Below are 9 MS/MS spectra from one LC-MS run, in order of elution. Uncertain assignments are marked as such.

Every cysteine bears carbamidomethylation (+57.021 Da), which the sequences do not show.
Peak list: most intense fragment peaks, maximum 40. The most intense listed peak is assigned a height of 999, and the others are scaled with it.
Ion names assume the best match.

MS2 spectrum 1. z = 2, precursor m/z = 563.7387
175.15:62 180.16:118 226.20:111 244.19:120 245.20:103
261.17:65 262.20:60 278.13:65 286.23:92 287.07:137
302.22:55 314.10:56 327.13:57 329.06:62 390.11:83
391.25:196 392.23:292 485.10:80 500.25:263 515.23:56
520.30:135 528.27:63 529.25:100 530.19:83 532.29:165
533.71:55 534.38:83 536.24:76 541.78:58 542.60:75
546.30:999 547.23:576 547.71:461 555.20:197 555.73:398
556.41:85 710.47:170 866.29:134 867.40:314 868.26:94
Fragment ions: b2 261.17, y3-NH3 329.06, b3 390.11, y7 866.29
Leading candidate: LM[+15.9949]EM[+15.9949]DEQAK
P(correct): 0.90
Close rivals: none

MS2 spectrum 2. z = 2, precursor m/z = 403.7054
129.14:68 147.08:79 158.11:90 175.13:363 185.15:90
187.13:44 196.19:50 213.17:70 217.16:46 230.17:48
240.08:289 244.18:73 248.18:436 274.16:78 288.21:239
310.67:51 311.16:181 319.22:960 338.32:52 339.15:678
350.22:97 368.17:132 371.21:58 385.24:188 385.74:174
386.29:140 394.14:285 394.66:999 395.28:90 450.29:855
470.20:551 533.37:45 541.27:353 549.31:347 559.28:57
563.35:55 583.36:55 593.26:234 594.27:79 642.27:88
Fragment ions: y1-H2O 129.14, y1 147.08, b2-H2O 240.08, y2 248.18, y3 319.22, b3-H2O or y6^2 339.15, parent-H2O^2 394.66, y4 450.29, b4-H2O 470.20, b5-H2O 541.27, y5 549.31, b5 559.28, b6-H2O 642.27
Leading candidate: EQVMATK
P(correct): 0.99
Close rivals: none

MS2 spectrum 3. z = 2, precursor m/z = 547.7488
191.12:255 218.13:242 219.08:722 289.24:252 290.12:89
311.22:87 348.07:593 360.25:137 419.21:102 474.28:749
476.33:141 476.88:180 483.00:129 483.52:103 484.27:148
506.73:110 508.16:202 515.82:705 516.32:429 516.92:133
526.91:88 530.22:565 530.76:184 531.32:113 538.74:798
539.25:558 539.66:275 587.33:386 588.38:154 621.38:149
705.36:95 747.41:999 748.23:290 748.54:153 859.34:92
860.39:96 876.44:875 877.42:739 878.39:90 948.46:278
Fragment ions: a2 191.12, y2 218.13, b2 219.08, y3 289.24, b3 348.07, y4 360.25, y5 474.28, b4 508.16, parent-H2O^2 538.74, y6 587.33, y6 iso1 588.38, b5 621.38, y7 747.41, y7 iso1 748.23, b8-H2O 859.34, b8-NH3 860.39, y8 876.44, b9 948.46
Leading candidate: M[+15.9949]AECLNAAAK
P(correct): 0.99
Close rivals: none

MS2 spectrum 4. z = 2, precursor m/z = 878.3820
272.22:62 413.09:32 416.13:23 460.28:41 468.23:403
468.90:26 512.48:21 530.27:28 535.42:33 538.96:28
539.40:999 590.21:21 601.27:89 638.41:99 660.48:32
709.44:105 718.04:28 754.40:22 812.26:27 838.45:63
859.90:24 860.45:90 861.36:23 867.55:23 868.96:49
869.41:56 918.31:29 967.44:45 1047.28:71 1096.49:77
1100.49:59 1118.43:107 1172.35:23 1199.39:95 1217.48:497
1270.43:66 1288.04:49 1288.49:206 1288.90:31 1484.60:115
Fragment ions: y2 272.22, b5 416.13, y4 468.23, y5 539.40, y6 638.41, y7 709.44, y8 838.45, parent-H2O^2 869.41, b9 918.31, y9 967.44, b10 1047.28, y10 1096.49, b11-H2O 1100.49, b11 1118.43, b12-H2O 1199.39, b12 1217.48, b13-H2O 1270.43, b13 1288.49, b15 1484.60
Leading candidate: AGGDDDEEEEAVAPVPR
P(correct): 0.99
Close rivals: none

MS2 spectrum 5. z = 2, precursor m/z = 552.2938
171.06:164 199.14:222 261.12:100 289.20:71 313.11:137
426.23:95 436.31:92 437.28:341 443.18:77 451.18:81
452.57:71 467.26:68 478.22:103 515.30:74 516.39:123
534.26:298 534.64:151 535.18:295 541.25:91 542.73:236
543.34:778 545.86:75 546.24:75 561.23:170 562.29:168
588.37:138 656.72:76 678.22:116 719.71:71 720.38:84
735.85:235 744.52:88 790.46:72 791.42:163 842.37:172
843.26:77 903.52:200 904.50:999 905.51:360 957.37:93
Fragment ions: b3 313.11, b4 426.23, y8-H2O^2 451.18, y4 478.22, parent-H2O^2 543.34, y6 678.22, y7 791.42
Leading candidate: LAQLEATMAR
P(correct): 0.70
Close rivals: TEERKGAAGGK (confidence 0.10); something else (confidence 0.20)

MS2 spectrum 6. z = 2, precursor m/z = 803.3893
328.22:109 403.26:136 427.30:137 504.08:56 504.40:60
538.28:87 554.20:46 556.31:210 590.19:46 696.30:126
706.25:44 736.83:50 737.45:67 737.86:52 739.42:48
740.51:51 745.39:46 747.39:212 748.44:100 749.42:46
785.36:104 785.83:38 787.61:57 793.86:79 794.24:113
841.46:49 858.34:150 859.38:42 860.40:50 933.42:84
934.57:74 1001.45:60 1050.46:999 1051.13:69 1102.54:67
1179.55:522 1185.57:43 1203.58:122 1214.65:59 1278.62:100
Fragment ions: b3 328.22, y3 403.26, b4 427.30, y4 504.40, b5-H2O 538.28, b5 556.31, y10^2 590.19, y12^2 696.30, y6 706.25, b7 740.51, parent-H2O^2 794.24, y9 1050.46, b10 1102.54, y10 1179.55, b11-H2O 1185.57, b11 1203.58, y11 1278.62
Leading candidate: TLLVEPSCAMTPMR
P(correct): 0.99
Close rivals: none

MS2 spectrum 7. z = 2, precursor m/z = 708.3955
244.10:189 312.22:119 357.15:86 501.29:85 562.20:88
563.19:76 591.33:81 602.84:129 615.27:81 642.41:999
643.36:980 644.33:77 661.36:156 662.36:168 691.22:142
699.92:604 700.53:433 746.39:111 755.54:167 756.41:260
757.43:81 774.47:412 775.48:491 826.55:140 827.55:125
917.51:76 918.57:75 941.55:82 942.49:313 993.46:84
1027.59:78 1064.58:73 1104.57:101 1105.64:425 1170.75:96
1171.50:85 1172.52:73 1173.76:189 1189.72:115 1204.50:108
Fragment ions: b3 312.22, y6 642.41, b6 661.36, y7 755.54, b7-H2O 756.41, b7-H2O iso1 757.43, b7 774.47, y8 826.55, y9 941.55, y10 1104.57, b11 1170.75
Leading candidate: LVVYDALPEAVAR
P(correct): 0.99
Close rivals: none

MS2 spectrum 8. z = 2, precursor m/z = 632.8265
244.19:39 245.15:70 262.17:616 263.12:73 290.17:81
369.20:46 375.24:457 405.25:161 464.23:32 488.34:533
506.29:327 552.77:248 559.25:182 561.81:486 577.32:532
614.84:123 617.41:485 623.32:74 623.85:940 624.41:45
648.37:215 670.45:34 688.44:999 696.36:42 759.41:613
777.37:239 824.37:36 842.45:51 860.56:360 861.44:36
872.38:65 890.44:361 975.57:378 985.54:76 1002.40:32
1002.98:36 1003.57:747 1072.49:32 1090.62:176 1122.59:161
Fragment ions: y2-H2O 244.19, y2-NH3 245.15, y2 or a3 262.17, b3 290.17, y3 375.24, b4 405.25, y4 488.34, b5 506.29, y10-H2O^2 552.77, b6-H2O 559.25, y10^2 561.81, b6 577.32, y5 617.41, parent-H2O^2 623.85, b7 648.37, y6-H2O 670.45, y6 688.44, y7 759.41, b8 777.37, y8-H2O 842.45, y8 860.56, y8 iso1 861.44, b9-H2O 872.38, b9 890.44, y9 975.57, b10-H2O 985.54, b10 1003.57, b11-H2O 1072.49, b11 1090.62, y10 1122.59
Leading candidate: AAFDTAAELLSR
P(correct): 0.99
Close rivals: none

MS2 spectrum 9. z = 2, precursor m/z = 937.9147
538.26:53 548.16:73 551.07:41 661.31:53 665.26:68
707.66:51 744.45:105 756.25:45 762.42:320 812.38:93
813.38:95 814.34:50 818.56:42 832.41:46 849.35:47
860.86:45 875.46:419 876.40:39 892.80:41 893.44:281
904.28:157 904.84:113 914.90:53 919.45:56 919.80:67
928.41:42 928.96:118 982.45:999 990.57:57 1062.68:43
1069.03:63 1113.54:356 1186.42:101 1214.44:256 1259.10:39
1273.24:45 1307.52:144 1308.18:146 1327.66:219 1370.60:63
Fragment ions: y4 538.26, b6 661.31, b7-H2O 744.45, y6 756.25, b7 762.42, b8-H2O 875.46, b8-H2O iso1 876.40, b8 893.44, parent-H2O^2 928.96, y8 982.45, b9 990.57, y9 1113.54, y10 1214.44, y11 1327.66
Leading candidate: GYDLVLTMPESMSM[+15.9949]ER
P(correct): 0.70
Close rivals: GYDLVLTMPESM[+15.9949]SMER (confidence 0.20)

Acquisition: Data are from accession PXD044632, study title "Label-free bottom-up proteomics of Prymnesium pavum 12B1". The sample analysed here came from Prymnesium parvum. Conditions of this sample: strain: 12B1; material: lyophilized cell pellet; extract: tryptic peptides (urea/SDS lysate). The digesting enzyme was trypsin. The instrument was Orbitrap Fusion, and the fragmentation method was CID. Fragment m/z values are accurate only to about 0.5.